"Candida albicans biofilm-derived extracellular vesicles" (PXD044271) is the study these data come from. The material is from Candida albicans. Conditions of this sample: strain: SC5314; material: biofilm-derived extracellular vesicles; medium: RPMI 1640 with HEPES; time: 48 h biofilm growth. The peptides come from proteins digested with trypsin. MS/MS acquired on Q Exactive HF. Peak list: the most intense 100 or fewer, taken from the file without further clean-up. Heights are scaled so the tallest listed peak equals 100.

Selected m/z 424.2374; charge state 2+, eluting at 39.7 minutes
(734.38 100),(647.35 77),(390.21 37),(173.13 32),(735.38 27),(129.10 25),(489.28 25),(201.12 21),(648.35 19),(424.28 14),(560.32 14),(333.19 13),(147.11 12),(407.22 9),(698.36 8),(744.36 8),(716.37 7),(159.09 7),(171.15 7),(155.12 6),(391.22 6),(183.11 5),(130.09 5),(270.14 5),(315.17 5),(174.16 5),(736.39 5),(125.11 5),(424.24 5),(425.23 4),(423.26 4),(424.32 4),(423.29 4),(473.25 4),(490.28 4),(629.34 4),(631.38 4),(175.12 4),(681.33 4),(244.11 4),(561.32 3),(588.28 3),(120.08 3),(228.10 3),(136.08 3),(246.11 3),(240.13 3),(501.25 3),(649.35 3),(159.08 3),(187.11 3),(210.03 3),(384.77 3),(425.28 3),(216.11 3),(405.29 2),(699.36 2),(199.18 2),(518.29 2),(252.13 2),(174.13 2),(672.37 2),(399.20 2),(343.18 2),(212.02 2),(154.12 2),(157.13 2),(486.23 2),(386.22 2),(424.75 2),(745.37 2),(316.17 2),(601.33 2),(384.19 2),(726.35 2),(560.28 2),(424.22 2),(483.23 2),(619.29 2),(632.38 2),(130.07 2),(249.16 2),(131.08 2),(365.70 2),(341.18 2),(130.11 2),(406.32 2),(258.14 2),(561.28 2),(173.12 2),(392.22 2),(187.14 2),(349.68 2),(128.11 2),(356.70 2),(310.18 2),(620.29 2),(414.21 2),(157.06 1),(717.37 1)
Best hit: LSSAVGWK, very strong, 99%
PTMs: none; Theoretical neutral mass: 846.4600 Da; Mass error: +0.3 ppm; Matched intensity: 73%; Bond coverage: 7 of 7; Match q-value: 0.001; Order taken from the database: none
Fragment ions: 147.11 y1, 333.19 y2, 390.21 y3, 489.28 y4, 560.32 y5, 647.35 y6, 734.38 y7, 201.12 b2, 129.10 y1-H2O, 130.09 y1-NH3, 316.17 y2-NH3, 629.34 y6-H2O, 315.17 y6-H2O²⁺, 716.37 y7-H2O, 183.11 b2-H2O, 270.14 b3-H2O, 341.18 b4-H2O, 173.13 a2, 131.08 internal-SA-CO, 159.08 internal-SA, 216.11 internal-GW-CO, 228.10 internal-SSA-H2O, 240.13 internal-SAV-H2O, 244.11 internal-GW, 246.11 internal-SSA, 258.14 internal-SAV, 343.18 internal-VGW, 414.21 internal-AVGW, 159.09 immonium W, 130.11 y1-H2O+i, 174.13 a2+i, 391.22 y3+i, 392.22 y3+2i, 490.28 y4+i, 561.32 y5+i, 648.35 y6+i, 649.35 y6+2i, 717.37 y7-H2O+i, 735.38 y7+i, 736.39 y7+2i